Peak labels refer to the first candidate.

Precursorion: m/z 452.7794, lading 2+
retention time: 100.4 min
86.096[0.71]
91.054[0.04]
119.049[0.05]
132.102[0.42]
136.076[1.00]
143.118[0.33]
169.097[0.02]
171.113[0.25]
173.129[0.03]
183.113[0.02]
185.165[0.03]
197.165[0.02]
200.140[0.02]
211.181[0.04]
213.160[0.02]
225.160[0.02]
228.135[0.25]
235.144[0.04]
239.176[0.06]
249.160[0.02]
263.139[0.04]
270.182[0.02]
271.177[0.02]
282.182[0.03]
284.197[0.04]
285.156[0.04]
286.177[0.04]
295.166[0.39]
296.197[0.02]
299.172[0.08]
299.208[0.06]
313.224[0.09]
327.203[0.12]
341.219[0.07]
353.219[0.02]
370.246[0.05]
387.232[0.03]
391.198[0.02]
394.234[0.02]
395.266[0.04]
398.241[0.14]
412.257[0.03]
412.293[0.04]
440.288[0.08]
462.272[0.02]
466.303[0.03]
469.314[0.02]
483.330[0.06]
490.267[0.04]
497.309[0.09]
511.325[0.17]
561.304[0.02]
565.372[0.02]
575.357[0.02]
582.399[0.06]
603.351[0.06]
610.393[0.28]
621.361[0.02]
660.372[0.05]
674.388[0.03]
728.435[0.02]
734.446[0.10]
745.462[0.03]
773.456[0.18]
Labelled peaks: 136.08 (Imm-Y) | 86.10 (Imm-L/I) | 132.10 (y1) | 295.17 (y2) | 143.12 (a2) | 610.39 (b7) | 171.11 (b2) | 228.14 (internal IGG) | 773.46 (b8) | 511.33 (b6) | 398.24 (b5) | 327.20 (internal VIGG) | 734.45 (y7) | 313.22 (a4) | 341.22 (b4) | 483.33 (a6) | 582.40 (a7) | 370.25 (a5) | 263.14 (internal VY) | 284.20 (b3) | 235.14 (internal VY-CO) | 185.17 (internal VI-CO) | 745.46 (a8) | 394.23 (y3) | 270.18 (internal VIG) | 621.36 (y6) | 213.16 (internal VI)
Assignment: AVIGGLVYL, 99%
Formula: C44H73N9O11; Intensity explained: 79%; Backbone bonds with an ion: 7 of 8; Source protein: Dolichyl-diphosphooligosaccharide--protein glycosyltransferase subunit MAGT1 (MAGT1, Q9H0U3); Organism: Homo sapiens; Precursor neutral mass: 903.544 Da; Order not fixed by the main ion series: A1-V2

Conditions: Origin (species): Homo sapiens. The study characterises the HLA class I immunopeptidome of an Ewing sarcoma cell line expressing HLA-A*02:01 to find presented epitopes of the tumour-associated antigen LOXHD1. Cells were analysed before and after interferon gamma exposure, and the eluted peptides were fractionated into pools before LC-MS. The sample: run type: fraction series; strain: SK-N-MC expressing HLA-A*02:01; material: cells; health: Ewing sarcoma; treatment: interferon gamma; dose: 100 IU/mL; time: 24 h; extract: HLA class I peptides (bb7.2 immunoprecipitation); fraction: 3. No digest: the peptides were measured without adding a protease. Spectra were acquired by HCD fragmentation; the instrument was Orbitrap Fusion.